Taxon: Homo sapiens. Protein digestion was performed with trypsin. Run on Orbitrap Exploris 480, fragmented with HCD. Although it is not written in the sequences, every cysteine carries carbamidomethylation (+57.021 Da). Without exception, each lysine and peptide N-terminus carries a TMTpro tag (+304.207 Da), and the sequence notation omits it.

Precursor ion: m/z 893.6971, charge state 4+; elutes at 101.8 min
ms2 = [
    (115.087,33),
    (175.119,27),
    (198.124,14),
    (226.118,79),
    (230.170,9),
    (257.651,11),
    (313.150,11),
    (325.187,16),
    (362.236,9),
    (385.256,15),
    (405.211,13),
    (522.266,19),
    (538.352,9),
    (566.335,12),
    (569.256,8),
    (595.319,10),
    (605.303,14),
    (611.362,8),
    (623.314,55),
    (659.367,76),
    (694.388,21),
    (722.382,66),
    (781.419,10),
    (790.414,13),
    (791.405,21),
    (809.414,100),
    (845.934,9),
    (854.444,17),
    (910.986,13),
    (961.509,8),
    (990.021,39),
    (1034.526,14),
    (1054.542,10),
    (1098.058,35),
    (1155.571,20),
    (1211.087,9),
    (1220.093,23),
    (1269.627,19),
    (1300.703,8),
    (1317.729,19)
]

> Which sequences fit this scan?
GCTVSPQVEDSEGTIQFDGEGYALVSRPIR (99%)

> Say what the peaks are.
809.414  b5
226.118  internal-PQ
659.367  y12++
722.382  b4
623.314  b3
990.021  y18++
1098.058  y20++
175.119  y1
1220.093  y22++
791.405  b5-H2O
694.388  a4
1155.571  y21++
1269.627  y23++
522.266  b2
1317.729  y12
854.444  y15++
325.187  internal-PQV
385.256  y3
198.124  internal-PQ-CO
1034.526  b7
605.303  b3-H2O
405.211  internal-GYAL
910.986  y16++
790.414  y14++
566.335  y10++
313.150  internal-SPQ
595.319  a3
1054.542  y19++
781.419  a5
845.934  y15-NH3++
362.236  b1
1211.087  y22-H2O++
961.509  y17++
611.362  y5-NH3
1300.703  y12-NH3
569.256  internal-PQVED

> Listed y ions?
y1, y3, y10, y12, y14, y15, y16, y17, y18, y19, y20, y21, y22 and y23.

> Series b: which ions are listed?
b1, b2, b3, b4, b5 and b7.

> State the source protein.
Laminin subunit alpha-2 (LAMA2, P24043), residues 2327 to 2356.